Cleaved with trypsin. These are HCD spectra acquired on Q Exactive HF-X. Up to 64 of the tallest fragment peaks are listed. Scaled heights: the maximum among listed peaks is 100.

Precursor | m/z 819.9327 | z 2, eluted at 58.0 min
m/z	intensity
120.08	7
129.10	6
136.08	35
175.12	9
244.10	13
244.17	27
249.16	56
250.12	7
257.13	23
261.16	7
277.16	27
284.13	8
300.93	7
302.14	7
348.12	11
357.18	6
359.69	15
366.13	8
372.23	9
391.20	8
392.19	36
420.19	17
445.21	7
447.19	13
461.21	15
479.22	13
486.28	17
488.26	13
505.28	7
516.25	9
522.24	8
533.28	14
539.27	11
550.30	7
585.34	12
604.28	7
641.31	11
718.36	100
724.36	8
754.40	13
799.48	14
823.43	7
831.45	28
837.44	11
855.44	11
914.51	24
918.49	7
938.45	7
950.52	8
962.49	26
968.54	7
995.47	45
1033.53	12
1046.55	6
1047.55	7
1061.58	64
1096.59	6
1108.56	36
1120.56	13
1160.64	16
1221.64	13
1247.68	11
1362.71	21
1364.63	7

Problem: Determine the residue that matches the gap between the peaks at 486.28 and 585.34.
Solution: Subtraction gives 99.06, which matches the residue mass of valine (V) (99.07).

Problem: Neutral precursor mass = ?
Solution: Evaluating 2 × (m/z − 1.00728) gives 1637.851 Da.

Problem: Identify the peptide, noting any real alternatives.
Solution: IYDSVFDTLVNGAPK
ID confidence: 0.99

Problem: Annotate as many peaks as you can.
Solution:
120.08: Imm-F
129.10: y1-H2O
136.08: Imm-Y
244.17: y2
249.16: a2
277.16: b2
284.13: internal DSV-H2O
302.14: internal DSV
348.12: internal YDS-H2O
366.13: internal YDS
372.23: y4
461.21: b4-H2O
479.22: b4
486.28: y5
585.34: y6
799.48: y8
914.51: y9
1061.58: y10
1160.64: y11
1247.68: y12
1362.71: y13
Likely also present: AANYLIGDVNAFMNK, 2+, precursor 820.92. Ions: b3 257.13, y2 261.16, b4 420.19, b5 533.28, y4 539.27, y6 724.36, y7 823.43, y8 938.45, y9 995.47, y10 1108.56, y11 1221.64